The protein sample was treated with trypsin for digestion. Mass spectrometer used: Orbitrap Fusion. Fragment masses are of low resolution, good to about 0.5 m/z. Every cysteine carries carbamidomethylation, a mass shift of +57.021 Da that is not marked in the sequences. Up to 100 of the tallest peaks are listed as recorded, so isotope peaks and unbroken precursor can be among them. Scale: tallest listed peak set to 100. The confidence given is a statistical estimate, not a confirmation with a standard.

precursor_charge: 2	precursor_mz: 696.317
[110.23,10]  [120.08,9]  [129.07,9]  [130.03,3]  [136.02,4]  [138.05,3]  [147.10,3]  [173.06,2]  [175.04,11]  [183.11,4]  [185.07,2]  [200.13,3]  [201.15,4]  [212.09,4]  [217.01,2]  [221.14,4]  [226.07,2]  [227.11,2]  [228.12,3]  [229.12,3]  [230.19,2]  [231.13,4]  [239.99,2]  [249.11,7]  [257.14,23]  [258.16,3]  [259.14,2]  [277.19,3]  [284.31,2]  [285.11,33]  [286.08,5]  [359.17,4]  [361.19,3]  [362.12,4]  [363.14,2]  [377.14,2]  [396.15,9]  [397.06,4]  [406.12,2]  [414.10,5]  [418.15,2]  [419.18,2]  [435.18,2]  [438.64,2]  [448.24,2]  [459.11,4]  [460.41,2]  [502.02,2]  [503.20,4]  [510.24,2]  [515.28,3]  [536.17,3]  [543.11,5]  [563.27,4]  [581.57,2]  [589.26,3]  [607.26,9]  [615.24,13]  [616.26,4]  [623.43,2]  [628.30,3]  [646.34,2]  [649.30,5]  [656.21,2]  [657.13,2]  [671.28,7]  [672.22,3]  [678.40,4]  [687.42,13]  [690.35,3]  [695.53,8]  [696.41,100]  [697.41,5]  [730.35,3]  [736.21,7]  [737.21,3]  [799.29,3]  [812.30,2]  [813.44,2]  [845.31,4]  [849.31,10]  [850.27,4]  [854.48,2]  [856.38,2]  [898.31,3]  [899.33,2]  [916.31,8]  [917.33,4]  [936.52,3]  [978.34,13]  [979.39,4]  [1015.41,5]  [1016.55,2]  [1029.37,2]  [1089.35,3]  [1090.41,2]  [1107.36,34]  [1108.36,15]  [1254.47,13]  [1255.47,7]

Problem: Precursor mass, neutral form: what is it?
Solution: Neutral mass = 2 × (m/z − 1.00728) = 1390.619 Da.

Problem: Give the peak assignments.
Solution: 175.04 -> y1 +R; 435.18 -> y3 +ME; 536.17 -> y4 +T; 607.26 -> y5 +A; 736.21 -> y6 +E; 849.31 -> y7 +L; 978.34 -> y8 +E; 1107.36 -> y9 +E; 1254.47 -> y10 +F; 285.11 -> b2 +HF; 414.10 -> b3 +E; 543.11 -> b4 +E; 656.21 -> b5 +L; 856.38 -> b7 +EA; 418.15 -> y3-NH3; 589.26 -> y5-H2O; 396.15 -> b3-H2O; 257.14 -> a2; 687.42 -> p-H2O^2; 120.08 -> imm(F); 737.21 -> y6 isotope; 850.27 -> y7 isotope; 979.39 -> y8 isotope; 1108.36 -> y9 isotope; 1255.47 -> y10 isotope

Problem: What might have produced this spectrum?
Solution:
  HFEELEATMER (near certain, 99%)

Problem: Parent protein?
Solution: Brahma associated protein 155 kDa (mor, Q9VF03, Drosophila melanogaster), residues 993 to 1003.

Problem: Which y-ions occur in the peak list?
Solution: y1, y3, y4, y5, y6, y7, y8, y9 and y10.

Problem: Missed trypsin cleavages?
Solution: The peptide contains none.